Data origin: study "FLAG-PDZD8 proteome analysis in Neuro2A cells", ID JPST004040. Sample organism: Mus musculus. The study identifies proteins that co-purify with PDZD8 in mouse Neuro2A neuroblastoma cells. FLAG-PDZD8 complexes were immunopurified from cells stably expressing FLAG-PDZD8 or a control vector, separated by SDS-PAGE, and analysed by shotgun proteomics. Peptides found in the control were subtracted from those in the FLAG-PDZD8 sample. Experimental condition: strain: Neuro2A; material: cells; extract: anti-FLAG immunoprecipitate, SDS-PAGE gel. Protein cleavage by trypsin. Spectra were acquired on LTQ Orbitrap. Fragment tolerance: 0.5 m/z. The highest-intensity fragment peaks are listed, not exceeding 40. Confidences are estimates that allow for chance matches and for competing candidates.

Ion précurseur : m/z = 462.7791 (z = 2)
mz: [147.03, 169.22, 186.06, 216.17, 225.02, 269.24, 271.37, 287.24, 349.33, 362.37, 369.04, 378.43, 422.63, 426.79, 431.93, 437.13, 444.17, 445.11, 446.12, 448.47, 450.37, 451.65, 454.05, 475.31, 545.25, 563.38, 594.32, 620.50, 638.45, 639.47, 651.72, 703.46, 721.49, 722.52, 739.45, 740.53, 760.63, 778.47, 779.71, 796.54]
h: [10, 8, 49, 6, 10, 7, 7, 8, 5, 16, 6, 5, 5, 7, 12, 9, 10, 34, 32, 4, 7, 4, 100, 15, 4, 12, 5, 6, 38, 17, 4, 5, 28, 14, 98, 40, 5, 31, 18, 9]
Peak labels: 147.03 [y1] | 169.22 [b2-NH3] | 186.06 [b2] | 269.24 [b3-H2O] | 287.24 [b3] | 362.37 [y3] | 450.37 [b4] | 454.05 [precursor-H2O²⁺] | 475.31 [y4] | 545.25 [b5-H2O] | 563.38 [b5] | 620.50 [y5-H2O] | 638.45 [y5] | 639.47 [y5 isotope] | 721.49 [y6-H2O] | 722.52 [y6-H2O isotope] | 739.45 [y6] | 740.53 [y6 isotope] | 778.47 [b7]
Best match: GKTYISKK
Match probability: 0.99
Mods: none | Chemical formula: C42H73N11O12 | Monoisotopic mass: 923.5440 Da | Error: -0.4 ppm | Matched intensity: 71% | Order not fixed by the main ion series: G1-K2, S6-K7